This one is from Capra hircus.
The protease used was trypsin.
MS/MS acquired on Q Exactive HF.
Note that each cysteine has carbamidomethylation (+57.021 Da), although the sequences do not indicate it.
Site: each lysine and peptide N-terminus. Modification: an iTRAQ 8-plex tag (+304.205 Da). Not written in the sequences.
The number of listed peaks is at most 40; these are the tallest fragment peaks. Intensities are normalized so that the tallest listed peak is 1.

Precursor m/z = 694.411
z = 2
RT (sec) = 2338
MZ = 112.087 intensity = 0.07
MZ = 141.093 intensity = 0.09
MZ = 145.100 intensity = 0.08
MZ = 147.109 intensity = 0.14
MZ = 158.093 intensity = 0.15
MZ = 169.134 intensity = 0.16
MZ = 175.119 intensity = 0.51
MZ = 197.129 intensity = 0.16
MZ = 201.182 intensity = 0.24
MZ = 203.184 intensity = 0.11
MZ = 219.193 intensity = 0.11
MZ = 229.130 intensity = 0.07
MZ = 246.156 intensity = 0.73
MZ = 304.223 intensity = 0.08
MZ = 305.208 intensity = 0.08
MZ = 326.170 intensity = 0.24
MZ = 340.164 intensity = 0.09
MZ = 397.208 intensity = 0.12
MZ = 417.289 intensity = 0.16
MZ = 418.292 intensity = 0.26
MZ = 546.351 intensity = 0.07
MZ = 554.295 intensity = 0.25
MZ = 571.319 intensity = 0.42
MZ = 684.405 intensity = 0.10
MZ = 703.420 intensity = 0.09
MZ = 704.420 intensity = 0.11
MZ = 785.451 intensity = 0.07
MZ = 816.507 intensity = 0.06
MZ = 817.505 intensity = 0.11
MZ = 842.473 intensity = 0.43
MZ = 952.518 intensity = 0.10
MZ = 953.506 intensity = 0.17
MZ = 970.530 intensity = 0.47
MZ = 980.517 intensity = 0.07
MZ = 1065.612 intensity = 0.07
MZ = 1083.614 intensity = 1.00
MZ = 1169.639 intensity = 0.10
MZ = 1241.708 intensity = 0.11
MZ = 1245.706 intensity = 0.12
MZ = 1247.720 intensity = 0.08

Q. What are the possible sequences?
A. {"LQGTLPVEAR": "99%"}

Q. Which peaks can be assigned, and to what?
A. 175.119 [y1], 246.156 [y2], 571.319 [y5], 684.405 [y6], 785.451 [y7], 842.473 [y8], 970.530 [y9], 418.292 [b1], 546.351 [b2], 704.420 [b4], 817.505 [b5], 158.093 [y1-NH3], 229.130 [y2-NH3], 554.295 [y5-NH3], 952.518 [y9-H2O], 953.506 [y9-NH3], 169.134 [int PV-CO], 197.129 [int PV], 326.170 [int PVE], 397.208 [int PVEA], 112.087 [imm R-NH3]